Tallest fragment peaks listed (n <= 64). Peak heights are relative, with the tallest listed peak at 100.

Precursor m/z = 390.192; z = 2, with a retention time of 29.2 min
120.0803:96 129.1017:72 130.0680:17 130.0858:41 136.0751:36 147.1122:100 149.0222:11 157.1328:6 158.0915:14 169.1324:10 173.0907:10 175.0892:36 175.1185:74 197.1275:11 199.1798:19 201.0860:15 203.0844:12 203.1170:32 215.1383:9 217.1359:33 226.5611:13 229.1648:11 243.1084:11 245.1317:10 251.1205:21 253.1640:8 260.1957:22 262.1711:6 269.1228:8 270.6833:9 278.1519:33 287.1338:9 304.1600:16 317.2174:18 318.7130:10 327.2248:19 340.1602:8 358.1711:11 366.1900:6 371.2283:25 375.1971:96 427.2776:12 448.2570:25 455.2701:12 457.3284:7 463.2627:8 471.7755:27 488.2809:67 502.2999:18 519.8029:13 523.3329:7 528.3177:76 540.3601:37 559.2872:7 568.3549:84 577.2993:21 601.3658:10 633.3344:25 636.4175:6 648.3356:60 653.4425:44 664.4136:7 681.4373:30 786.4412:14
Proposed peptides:
1. MAEMGLK: firm
Elemental formula: C32H58N8O10S2
Share of listed intensity explained: 25%
Backbone bonds with an ion: 6 of 6
Protein: Cell division protein FtsZ (ftsZ, H9UAH5)
Precursor neutral mass: 778.369 Da
Order taken from the database: none
Peak identities:
120.0803 96 unknown
129.1017 72 y1-18
130.0680 17 unknown
130.0858 41 y1-17
136.0751 36 unknown
147.1122 100 y1
149.0222 11 unknown
157.1328 6 unknown
158.0915 14 unknown
169.1324 10 unknown
173.0907 10 unknown
175.0892 36 a2
175.1185 74 unknown
197.1275 11 unknown
199.1798 19 unknown
201.0860 15 unknown
203.0844 12 b2
203.1170 32 unknown
215.1383 9 unknown
217.1359 33 unknown
226.5611 13 unknown
229.1648 11 unknown
243.1084 11 unknown
245.1317 10 unknown
251.1205 21 unknown
253.1640 8 unknown
260.1957 22 y2
262.1711 6 unknown
269.1228 8 unknown
270.6833 9 unknown
278.1519 33 unknown
287.1338 9 unknown
304.1600 16 unknown
317.2174 18 y3
318.7130 10 unknown
327.2248 19 unknown
340.1602 8 unknown
358.1711 11 unknown
366.1900 6 unknown
371.2283 25 unknown
375.1971 96 unknown
427.2776 12 unknown
448.2570 25 y4
455.2701 12 unknown
457.3284 7 unknown
463.2627 8 unknown
471.7755 27 unknown
488.2809 67 unknown
502.2999 18 unknown
519.8029 13 unknown
523.3329 7 unknown
528.3177 76 unknown
540.3601 37 unknown
559.2872 7 y5-18
568.3549 84 unknown
577.2993 21 y5
601.3658 10 unknown
633.3344 25 unknown
636.4175 6 unknown
648.3356 60 y6
653.4425 44 unknown
664.4136 7 unknown
681.4373 30 unknown
786.4412 14 unknown
Apparently also in the isolation window: IIRGQILAER (3+), giving 175.1185 (y1); 304.1600 (y2); 375.1971 (y3); 488.2809 (y4); 568.3549 (b5); 601.3658 (y5); 681.4373 (b6); 786.4412 (y7)

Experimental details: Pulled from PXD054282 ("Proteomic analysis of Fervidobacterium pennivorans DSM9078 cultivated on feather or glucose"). Species sampled: Fervidobacterium pennivorans DSM 9078. Sample conditions: strain: DSM 9078; genome: CP003260. The protease used was trypsin. The instrument used was Orbitrap Exploris 480.